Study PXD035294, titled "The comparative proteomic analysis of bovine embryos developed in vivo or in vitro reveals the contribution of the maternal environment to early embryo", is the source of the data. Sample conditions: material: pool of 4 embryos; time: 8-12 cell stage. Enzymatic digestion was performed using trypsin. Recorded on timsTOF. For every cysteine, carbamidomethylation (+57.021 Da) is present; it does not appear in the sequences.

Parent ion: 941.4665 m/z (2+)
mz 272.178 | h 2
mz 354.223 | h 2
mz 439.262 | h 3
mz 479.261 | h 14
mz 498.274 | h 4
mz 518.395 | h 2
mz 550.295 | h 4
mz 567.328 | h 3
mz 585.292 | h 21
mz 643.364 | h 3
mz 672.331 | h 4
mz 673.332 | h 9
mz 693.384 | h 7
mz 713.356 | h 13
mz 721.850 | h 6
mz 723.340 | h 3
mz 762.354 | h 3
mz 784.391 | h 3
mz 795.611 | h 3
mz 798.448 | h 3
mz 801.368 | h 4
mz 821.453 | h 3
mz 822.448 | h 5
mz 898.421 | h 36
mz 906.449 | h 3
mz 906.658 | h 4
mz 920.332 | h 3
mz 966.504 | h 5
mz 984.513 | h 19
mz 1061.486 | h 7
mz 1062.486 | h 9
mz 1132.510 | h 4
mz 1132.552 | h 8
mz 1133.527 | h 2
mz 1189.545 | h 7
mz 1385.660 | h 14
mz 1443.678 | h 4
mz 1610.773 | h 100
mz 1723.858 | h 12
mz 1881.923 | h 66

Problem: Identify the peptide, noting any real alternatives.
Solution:
#1 ASLPAGPVGAYPESPSEPR	firm

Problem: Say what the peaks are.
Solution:
b6-H2O 479.26
y5 585.29
y6 672.33
b8 693.38
y14²⁺ 721.85
y7 801.37
b10 821.45
y8 898.42
b11-H2O 966.50
b11 984.51
y9 1061.49
y10 1132.51
y11 1189.55
y13 1385.66
b17 1610.77
y17 1723.86
precursor 1881.92

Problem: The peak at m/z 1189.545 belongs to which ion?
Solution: The signal at m/z 1189.545 corresponds to y11, namely the last 11 residues (GAYPESPSEPR), charge 1+.

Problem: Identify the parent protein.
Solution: Paralemmin 3 (PALM3, A0A3Q1LZW1), residues 157 to 175.

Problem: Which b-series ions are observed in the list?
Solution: b8, b10, b11 and b17.